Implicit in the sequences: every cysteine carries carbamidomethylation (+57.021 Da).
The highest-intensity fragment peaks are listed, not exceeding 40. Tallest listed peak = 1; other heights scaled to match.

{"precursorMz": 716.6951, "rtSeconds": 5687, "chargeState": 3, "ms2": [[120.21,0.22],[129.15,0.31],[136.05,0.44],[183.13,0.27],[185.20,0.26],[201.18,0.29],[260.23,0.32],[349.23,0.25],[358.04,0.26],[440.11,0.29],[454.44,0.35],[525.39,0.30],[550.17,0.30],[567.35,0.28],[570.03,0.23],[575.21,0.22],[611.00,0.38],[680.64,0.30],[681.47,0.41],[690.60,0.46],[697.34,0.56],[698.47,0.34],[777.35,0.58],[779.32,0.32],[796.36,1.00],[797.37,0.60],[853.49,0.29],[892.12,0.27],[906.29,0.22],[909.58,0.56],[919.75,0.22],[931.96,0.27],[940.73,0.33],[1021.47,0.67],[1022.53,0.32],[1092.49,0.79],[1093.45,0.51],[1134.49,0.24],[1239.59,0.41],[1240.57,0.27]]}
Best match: DLKPENVLFADESDESVLK [confident, 99%]
Modified residues: none | Elemental formula: C94H150N22O35 | Theoretical neutral mass: 2147.0634 Da | Backbone bonds with an ion: 9 of 18 | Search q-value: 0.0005 | From protein: Ribosomal protein S6 kinase (rps6ka4, A0A8M2BCZ3) | Position in protein: 539-557 | Protein's organism: Danio rerio | Residues whose order the peaks leave open: D1-N6, S13-D14, E15-V17, L18-K19
Peak identities: 260.23 y2 | 575.21 y5 | 777.35 y7 | 906.29 y8 | 1021.47 y9 | 1092.49 y10 | 1239.59 y11 | 697.34 b6 | 349.23 b6(2+) | 796.36 b7 | 909.58 b8 | 129.15 y1-H2O | 201.18 a2 | 120.21 imm F | 797.37 b7 13C | 1022.53 y9 13C | 1093.45 y10 13C | 1240.57 y11 13C

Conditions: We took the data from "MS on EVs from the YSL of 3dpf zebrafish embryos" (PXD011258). Organism(s): Danio rerio. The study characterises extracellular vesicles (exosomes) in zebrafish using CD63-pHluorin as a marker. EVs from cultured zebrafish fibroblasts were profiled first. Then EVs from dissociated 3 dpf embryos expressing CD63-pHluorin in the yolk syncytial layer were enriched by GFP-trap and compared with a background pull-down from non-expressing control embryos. The sample: material: extracellular vesicles. Digestion enzyme: trypsin. Spectra were recorded on LTQ Orbitrap using HCD fragmentation. MS2 resolution: low (0.5 m/z tolerance).